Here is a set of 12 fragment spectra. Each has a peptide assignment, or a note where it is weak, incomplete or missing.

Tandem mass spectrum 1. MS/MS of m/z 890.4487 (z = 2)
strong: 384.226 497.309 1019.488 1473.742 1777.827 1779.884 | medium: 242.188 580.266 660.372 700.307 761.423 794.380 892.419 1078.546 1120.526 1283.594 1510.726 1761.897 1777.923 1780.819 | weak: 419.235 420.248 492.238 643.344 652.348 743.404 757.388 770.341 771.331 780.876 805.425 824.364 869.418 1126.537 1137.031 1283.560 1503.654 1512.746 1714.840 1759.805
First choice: [Carbamidomethyl]-VLNLYTPVNEFEER 35%
Ions assigned:
y4: 580.266
y8: 1019.488
y9: 1120.526
y10: 1283.594
y12: 1510.726
b3: 384.226
b4: 497.309
b5: 660.372
b6: 761.423
b5-NH3: 643.344
b6-H2O: 743.404
a2: 242.188

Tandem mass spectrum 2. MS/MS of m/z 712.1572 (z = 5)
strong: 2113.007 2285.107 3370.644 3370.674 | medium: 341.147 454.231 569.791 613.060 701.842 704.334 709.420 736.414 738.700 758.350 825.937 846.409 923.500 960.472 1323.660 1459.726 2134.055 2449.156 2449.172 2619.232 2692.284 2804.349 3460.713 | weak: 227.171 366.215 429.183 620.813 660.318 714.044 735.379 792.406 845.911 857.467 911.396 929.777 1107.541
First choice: VSPNELILGWYATGHDITEHSVLIH[Carbamidomethyl]EYYSR 30% / VSPNELILGWYATGHDITEHSVLIHE[Carbamidomethyl]YYSR 10%
Ions assigned, assuming the first:
y6: 911.396
y10: 1323.660
y13 2+: 845.911
y17: 2113.007
y18 2+: 1107.541
y18 3+: 738.700
y19: 2285.107
y23: 2804.349
y28: 3370.644
int(PNE): 341.147
int(PNEL): 454.231
y13 2+ M+1: 846.409

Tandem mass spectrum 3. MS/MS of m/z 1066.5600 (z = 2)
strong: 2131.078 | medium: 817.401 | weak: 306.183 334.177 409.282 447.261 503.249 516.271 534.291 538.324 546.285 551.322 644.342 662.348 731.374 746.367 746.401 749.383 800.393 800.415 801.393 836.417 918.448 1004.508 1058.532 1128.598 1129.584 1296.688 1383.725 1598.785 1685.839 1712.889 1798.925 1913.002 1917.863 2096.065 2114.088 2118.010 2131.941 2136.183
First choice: [Carbamidomethyl]-YLLSQSSPAPLTAAEEELR 75%
Ions assigned:
y4: 546.285
y6: 746.367
y7: 817.401
y8: 918.448
y9 2+: 516.271
y10: 1128.598
y12: 1296.688
y13: 1383.725
y15: 1598.785
y16: 1685.839
y17: 1798.925
b2: 334.177
b3: 447.261
b4: 534.291
b5: 662.348
b6: 749.383
b7: 836.417
b9: 1004.508
y7-NH3: 800.393
b5-H2O: 644.342
b6-H2O: 731.374
a2: 306.183
int(PAPLTA): 551.322

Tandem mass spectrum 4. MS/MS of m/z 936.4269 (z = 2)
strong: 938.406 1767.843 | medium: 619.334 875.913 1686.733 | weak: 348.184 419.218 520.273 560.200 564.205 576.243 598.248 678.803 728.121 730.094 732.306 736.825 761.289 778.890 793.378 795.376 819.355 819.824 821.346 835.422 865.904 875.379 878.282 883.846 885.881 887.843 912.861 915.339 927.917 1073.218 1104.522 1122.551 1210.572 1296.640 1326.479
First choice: SVC[Propionamide]SQSSSNSSQVTAGSGK 35%
Ions assigned:
y4: 348.184
y5: 419.218
y6: 520.273
y7: 619.334
y12: 1122.551
b5: 576.243
y12-H2O: 1104.522
b7-H2O: 732.306
precursor-NH3 2+: 927.917

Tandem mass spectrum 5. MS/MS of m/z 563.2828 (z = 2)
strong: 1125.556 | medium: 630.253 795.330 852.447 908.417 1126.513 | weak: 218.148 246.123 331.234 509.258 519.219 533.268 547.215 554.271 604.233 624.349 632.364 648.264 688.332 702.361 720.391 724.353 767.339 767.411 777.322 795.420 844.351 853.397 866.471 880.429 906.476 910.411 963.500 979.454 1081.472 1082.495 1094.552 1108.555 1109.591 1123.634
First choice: not identified

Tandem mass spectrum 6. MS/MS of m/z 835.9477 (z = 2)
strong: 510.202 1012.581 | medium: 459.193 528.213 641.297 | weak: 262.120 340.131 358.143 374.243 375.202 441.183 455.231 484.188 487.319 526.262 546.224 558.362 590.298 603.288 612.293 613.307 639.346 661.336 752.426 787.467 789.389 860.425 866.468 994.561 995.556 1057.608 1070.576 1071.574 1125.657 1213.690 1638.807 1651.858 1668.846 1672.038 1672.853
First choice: C[Pyro-carbamidomethyl]TLTSIPQTQALLNK 70%
Ions assigned:
y3: 374.243
y4: 487.319
y5: 558.362
y7: 787.467
y9: 1012.581
y10: 1125.657
b3: 358.143
b4: 459.193
b5: 546.224
y9-H2O: 994.561
y9-NH3: 995.556
b3-H2O: 340.131
b4-H2O: 441.183
b5-H2O: 528.213
b6-H2O: 641.297
int(PQTQA): 526.262
int(PQTQAL): 639.346

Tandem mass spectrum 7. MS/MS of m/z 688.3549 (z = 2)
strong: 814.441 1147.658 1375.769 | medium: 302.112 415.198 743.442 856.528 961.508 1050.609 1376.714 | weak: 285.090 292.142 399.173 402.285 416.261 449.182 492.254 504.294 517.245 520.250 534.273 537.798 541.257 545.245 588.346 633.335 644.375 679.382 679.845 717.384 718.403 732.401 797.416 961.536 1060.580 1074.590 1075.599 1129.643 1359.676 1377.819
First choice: WDLFPEADKVR 99%
Ions assigned:
y3: 402.285
y5: 588.346
y6: 717.384
y7: 814.441
y8: 961.508
y9: 1074.590
y9 2+: 537.798
b2: 302.112
b3: 415.198
y7-NH3: 797.416
precursor-NH3 2+: 679.845
int(PEADK): 541.257
y9 M+1: 1075.599

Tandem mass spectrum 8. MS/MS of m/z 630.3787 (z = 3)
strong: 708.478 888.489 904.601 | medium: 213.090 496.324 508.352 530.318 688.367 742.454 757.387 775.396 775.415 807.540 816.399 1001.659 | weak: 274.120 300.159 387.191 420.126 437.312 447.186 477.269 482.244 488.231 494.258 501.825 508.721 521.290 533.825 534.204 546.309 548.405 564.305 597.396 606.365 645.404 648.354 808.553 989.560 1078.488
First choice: KLDLW[Dioxidation]SLPPVLVVHLK 35%
Ions assigned:
y4: 496.324
y6: 708.478
y7: 807.540
y8: 904.601
y9: 1001.659
b5: 688.367
b6: 775.396
b7: 888.489
b6-H2O: 757.387
int(DLW[Dioxidation]): 447.186
int(PVLVV): 508.352
int(PVLVVH): 645.404

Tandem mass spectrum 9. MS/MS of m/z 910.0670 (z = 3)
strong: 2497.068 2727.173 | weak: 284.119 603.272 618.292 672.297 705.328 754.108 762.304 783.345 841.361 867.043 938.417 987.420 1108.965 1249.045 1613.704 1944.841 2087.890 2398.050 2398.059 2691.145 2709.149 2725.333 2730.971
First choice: ETPPSQDQSGSPSSHEDTSDSGPELR at M+1 35%
Ions assigned:
y11 2+: 603.272
y15: 1613.704
y20: 2087.890
y24: 2497.068
y24 2+: 1249.045
precursor: 2727.173

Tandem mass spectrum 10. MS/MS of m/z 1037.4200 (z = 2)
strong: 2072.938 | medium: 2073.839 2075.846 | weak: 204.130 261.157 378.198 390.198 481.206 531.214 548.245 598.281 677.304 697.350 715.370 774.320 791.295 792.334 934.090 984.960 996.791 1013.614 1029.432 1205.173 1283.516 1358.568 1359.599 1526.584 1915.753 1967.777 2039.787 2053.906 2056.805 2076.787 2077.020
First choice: SAQNFDDNFNEN[Deamidated]GTEEGGK 85%
Ions assigned:
y3: 261.157
y4: 390.198
y7: 677.304
y8: 792.334
y14: 1526.584
y17: 1915.753
b5: 548.245
y8-H2O: 774.320
b5-NH3: 531.214

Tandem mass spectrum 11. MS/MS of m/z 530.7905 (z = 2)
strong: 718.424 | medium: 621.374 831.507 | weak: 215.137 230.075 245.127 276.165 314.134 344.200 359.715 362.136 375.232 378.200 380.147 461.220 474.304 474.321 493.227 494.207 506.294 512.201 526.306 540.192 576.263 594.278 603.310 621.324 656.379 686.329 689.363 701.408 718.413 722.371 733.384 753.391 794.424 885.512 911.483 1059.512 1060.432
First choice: [Carbamidomethyl]-GDLPFVVTR 65% / GD[Carbamidomethyl]LPFVVTR 10%
Ions assigned, assuming the first:
y2: 276.165
y3: 375.232
y4: 474.304
y5: 621.374
y6: 718.424
y6 2+: 359.715
y7: 831.507
b2: 230.075
y6-NH3: 701.408
int(PF): 245.127

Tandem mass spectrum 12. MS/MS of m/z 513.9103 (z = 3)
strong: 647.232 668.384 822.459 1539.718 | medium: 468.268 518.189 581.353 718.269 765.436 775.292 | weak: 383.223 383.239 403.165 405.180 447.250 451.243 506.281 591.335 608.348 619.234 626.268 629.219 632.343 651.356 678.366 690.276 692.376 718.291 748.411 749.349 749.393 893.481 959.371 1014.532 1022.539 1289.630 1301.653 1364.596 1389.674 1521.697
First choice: TWDDEQLFQTTR 30%
Ions assigned:
y6: 765.436
y6 2+: 383.223
y7: 893.481
y7 2+: 447.250
y8: 1022.539
b3: 403.165
b4: 518.189
b5: 647.232
b6: 775.292
y6-NH3: 748.411
b5-H2O: 629.219
precursor: 1539.718

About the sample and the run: The sample comes from Mus musculus. Recorded for this sample: material: bone marrow myeloma cells; treatment: immunoprecipitation with anti-YBX1 antibody; extract: YBX1 immunoprecipitate, in-gel trypsin digest. The peptides come from proteins digested with trypsin. These are CID spectra acquired on Q Exactive HF.